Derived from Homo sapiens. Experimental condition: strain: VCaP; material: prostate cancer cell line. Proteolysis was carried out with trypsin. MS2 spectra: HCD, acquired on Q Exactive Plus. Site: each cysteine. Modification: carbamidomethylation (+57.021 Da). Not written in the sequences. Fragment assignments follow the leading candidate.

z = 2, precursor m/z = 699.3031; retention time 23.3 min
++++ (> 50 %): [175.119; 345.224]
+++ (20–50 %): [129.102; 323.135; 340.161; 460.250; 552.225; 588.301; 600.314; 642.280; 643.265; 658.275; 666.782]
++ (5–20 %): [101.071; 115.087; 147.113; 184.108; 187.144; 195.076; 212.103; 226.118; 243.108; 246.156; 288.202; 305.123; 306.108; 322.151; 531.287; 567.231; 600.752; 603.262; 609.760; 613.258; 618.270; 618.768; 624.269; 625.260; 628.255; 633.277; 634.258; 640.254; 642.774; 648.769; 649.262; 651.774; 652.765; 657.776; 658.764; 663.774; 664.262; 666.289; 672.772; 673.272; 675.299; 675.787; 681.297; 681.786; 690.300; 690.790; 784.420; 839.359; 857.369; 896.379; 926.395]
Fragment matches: no ion series assigned
Shortlist: no reliable match
Observed mass: 1396.592 Da